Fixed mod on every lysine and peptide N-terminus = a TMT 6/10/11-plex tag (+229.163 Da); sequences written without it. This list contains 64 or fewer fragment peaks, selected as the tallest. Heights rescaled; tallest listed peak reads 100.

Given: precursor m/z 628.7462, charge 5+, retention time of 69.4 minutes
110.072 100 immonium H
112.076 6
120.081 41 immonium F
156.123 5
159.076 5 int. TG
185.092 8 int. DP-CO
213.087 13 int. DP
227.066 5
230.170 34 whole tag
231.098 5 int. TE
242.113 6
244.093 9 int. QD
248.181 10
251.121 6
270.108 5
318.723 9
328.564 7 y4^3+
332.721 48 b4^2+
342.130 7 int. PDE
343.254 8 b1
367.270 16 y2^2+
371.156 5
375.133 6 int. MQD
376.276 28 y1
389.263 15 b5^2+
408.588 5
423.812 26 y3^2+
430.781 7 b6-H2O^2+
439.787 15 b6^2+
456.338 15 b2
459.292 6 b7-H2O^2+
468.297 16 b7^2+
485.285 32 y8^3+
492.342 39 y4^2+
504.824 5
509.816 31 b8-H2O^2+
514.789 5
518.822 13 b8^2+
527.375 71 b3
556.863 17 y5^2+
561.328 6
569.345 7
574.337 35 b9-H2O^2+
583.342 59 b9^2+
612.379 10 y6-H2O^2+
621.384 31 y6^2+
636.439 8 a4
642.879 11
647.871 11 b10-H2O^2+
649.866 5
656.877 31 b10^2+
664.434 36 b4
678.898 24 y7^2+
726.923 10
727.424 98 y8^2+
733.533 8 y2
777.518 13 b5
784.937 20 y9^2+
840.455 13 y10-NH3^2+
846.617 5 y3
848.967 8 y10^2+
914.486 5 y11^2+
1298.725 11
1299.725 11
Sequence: ILAHLTGTEFMQDPDEEHLKK
Reliability: 99%
Modified residues: only the fixed ones; Theoretical neutral mass: 3138.6992 Da; Error: -1.5 ppm; Bond coverage: 20 of 20; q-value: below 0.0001; Protein's organism: Equus caballus; Measured neutral mass: 3138.695 Da; Order taken from the database: none

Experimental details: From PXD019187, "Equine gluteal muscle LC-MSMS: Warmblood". The sample under study is from Equus caballus. Recorded for this sample: strain: Warmblood; material: gluteus medius muscle; mixed groups: myofibrillar myopathy and control horses in one TMT10 set; extract: RIPA buffer protein extract, tryptic peptides. The peptides come from proteins digested with trypsin. Which instrument? Q Exactive HF.